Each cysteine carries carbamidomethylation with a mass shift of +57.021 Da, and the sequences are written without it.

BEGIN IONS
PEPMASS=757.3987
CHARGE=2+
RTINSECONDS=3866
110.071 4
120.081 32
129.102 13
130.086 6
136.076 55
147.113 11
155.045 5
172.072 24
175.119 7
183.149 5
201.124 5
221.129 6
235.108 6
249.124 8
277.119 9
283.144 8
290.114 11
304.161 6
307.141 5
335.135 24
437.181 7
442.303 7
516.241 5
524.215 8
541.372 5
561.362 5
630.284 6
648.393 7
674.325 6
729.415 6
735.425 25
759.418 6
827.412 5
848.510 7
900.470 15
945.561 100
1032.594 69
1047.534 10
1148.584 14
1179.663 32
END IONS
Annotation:
imm. F	120.081
y(1)-H2O	129.102
y(1)-NH3	130.086
imm. Y	136.076
y(1)	147.113
b(2)-NH3	155.045
b(2)	172.072
internal IS	201.124
internal FS	235.108
a(3)	307.141
b(3)	335.135
y(5)	561.362
y(6)	648.393
y(7)	735.425
y(8)	848.510
y(9)	945.561
y(10)	1032.594
y(11)	1179.663
Best hit: GNYFSPISSSTLLK - near certain, 99%
Mods: none
Intensity explained: 72%
Cleavages seen: 9 of 13
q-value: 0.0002
Cleavage: one end was not made by the enzyme

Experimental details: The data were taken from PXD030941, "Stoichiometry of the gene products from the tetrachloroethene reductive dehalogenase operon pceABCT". Enzymatic digestion was performed using trypsin. The measurements were made on Orbitrap Exploris 480.